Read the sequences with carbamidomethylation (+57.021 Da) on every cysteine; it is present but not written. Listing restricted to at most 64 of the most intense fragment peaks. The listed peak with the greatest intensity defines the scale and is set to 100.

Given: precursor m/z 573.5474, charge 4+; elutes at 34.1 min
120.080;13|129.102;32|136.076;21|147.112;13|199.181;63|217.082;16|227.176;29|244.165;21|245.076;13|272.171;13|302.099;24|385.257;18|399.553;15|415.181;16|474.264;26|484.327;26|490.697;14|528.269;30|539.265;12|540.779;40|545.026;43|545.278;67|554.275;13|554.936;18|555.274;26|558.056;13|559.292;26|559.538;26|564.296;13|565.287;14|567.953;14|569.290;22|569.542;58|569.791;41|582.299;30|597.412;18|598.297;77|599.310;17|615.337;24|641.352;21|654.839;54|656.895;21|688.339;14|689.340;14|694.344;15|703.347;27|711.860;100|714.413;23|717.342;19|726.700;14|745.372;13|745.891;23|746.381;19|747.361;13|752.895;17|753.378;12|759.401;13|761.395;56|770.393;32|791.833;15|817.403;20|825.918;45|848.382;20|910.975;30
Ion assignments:
147.112	y1 +K
244.165	y2 +P
615.337	y5 +PHH
540.779	y9(2+)
598.297	y10(2+) +D
654.839	y11(2+) +L
711.860	y12(2+) +N
761.395	y13(2+) +V
825.918	y14(2+) +E
910.975	y16(2+) +GL
726.700	y19(3+) +IDE
545.278	y19(4+)
227.176	b2 +LI
528.269	b5 +DEG
641.352	b6 +L
770.393	b7 +E
129.102	y1-H2O
703.347	y12-NH3(2+)
817.403	y14-NH3(2+)
199.181	a2
569.290	precursor-NH3(4+)
217.082	DE-CO internal
245.076	DE internal
302.099	DEG internal
415.181	IDEG internal
136.076	immonium Y
First choice: LIDEGLEVNLDSYSKPHHPK [0.99]
Theoretical neutral mass: 2290.1594 Da | Share of listed intensity explained: 55%

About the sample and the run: Fragmented using HCD. No biological sample was used; the peptides were synthesised.